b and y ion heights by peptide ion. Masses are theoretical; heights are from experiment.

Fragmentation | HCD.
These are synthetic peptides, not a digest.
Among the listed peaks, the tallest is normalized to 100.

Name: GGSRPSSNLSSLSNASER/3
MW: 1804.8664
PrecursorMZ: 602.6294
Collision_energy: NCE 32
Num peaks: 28
115.050 1 b2
175.119 15 y1
202.082 5 b3
304.162 3 y2
358.183 7 b4
372.175 10 b8(2+)
388.698 2 y7(2+)
391.194 15 y3
428.717 27 b9(2+)
462.231 19 y4
472.233 11 b10(2+)
515.749 2 b11(2+)
532.273 3 y10(2+)
542.268 4 b6
572.291 2 b12(2+)
576.274 36 y5
615.807 2 b13(2+)
629.300 9 b7
663.306 100 y6
708.347 2 b15(2+)
743.343 74 b8
776.390 25 y7
856.427 22 b9
863.422 59 y8
943.459 12 b10
950.454 44 y9
1030.491 15 b11
1063.538 3 y10

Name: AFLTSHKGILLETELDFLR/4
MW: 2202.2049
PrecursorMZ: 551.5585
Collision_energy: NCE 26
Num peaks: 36
175.119 6 y1
218.139 3 y3(2+)
219.113 16 b2
275.653 3 y4(2+)
288.203 13 y2
332.195 15 y5(2+)
332.197 15 b3
433.245 3 b4
435.271 39 y3
437.587 1 b12(3+)
447.240 4 y7(2+)
478.272 1 b9(2+)
520.277 2 b5
534.814 6 b10(2+)
550.298 100 y4
551.979 26 b15(3+)
568.303 1 y9(2+)
590.321 2 b16(3+)
591.356 8 b11(2+)
655.877 23 b12(2+)
662.374 5 y17(3+)
663.382 58 y5
706.401 19 b13(2+)
711.397 1 y18(3+)
770.922 46 b14(2+)
785.430 1 b7
792.425 11 y6
827.464 3 b15(2+)
842.452 1 b8
884.978 5 b16(2+)
885.991 3 y15(2+)
893.473 6 y7
955.536 2 b9
1022.515 1 y8
1068.620 2 b10
1181.704 1 b11

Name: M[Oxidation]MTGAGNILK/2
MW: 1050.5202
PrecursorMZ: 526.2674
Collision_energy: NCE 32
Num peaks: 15
147.113 29 y1
260.197 17 y2
279.083 52 b2
373.281 6 y3
380.131 13 b3
387.229 2 y8(2+)
437.152 1 b4
487.324 2 y4
544.345 20 y5
615.382 14 y6
672.404 64 y7
679.254 4 b7
773.452 100 y8
792.338 2 b8
904.492 16 y9

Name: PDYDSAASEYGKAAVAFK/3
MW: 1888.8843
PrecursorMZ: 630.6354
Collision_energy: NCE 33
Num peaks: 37
147.113 51 y1
183.113 2 y3(2+)
213.087 100 b2
268.166 2 y5(2+)
294.181 40 y2
365.218 34 y3
367.732 3 y7(2+)
376.150 16 b3
396.242 5 y8(2+)
464.287 16 y4
477.774 18 y9(2+)
491.177 41 b4
535.324 16 y5
542.295 3 y10(2+)
578.209 11 b5
585.811 15 y11(2+)
606.361 40 y6
621.330 24 y12(2+)
649.246 14 b6
656.848 14 y13(2+)
678.291 8 b13(2+)
700.364 28 y14(2+)
713.810 2 b14(2+)
720.284 14 b7
734.456 9 y7
757.878 26 y15(2+)
791.477 47 y8
807.316 3 b8
839.410 28 y16(2+)
896.923 27 y17(2+)
936.358 9 b9
954.541 39 y9
1083.583 14 y10
1170.615 31 y11
1241.652 15 y12
1312.690 3 y13
1399.722 2 y14